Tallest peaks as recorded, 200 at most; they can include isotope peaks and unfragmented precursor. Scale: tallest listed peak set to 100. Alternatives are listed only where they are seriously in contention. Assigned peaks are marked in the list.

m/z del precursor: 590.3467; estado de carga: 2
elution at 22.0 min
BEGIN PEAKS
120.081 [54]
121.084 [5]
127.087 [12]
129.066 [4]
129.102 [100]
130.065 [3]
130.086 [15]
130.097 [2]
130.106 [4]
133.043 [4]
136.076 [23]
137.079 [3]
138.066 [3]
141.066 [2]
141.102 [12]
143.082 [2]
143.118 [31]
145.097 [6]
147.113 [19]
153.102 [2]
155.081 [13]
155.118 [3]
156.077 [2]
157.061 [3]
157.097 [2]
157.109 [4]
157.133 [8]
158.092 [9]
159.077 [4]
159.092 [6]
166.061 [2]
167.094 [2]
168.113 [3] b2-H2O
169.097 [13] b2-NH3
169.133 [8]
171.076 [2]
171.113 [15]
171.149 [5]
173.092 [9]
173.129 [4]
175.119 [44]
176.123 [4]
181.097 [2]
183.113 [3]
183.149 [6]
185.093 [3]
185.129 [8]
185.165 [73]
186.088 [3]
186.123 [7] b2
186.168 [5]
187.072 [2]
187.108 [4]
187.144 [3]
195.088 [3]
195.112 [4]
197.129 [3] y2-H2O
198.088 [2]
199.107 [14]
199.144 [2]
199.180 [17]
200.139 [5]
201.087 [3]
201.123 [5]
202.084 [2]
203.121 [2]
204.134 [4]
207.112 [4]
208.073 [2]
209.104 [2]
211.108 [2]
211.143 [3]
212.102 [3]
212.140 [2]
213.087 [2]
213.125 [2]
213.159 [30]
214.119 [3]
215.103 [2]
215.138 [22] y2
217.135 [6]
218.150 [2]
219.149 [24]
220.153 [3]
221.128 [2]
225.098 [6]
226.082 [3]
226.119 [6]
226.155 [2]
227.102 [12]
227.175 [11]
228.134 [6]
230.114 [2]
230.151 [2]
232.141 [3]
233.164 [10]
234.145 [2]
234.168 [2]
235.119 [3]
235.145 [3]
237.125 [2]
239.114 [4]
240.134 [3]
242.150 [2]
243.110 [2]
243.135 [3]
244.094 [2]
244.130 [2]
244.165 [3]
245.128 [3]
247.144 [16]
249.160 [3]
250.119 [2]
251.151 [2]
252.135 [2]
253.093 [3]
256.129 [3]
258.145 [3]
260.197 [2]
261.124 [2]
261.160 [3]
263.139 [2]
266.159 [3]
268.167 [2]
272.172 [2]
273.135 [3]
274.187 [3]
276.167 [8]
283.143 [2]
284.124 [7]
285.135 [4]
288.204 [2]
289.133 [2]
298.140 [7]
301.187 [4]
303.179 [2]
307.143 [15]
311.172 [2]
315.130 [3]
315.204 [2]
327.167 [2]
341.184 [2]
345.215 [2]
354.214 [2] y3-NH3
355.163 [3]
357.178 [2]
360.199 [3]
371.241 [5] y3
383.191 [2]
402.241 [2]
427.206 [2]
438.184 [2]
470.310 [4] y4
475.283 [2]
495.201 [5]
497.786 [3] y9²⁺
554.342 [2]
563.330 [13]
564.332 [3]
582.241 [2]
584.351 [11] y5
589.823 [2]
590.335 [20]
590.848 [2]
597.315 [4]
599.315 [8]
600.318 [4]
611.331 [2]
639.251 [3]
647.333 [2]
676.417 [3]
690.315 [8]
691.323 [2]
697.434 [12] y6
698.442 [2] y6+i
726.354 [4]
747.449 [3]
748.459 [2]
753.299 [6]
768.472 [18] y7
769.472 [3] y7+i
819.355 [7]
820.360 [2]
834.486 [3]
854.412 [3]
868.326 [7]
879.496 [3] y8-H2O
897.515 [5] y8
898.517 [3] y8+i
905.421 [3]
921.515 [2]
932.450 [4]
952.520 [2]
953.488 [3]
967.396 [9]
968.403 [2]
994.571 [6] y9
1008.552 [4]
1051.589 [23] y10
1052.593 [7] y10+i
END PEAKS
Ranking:
1. KGPEALNVRPV, 90%
Modifications: none; Elemental formula: C52H90N16O15; Theoretical neutral mass: 1178.6772 Da; Error: +1.4 ppm; From protein: Cold-shock protein (cspC, R4YZ43); Neutral mass: 1178.679 Da; Order not fixed by the main ion series: P10-V11

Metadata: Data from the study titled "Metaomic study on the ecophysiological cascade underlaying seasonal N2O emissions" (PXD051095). Sample conditions: organism: wastewater treatment plant microbial community; extract: total protein, tryptic peptides. Enzyme used for proteolysis: trypsin. How were the spectra acquired? On Q Exactive Plus, using HCD.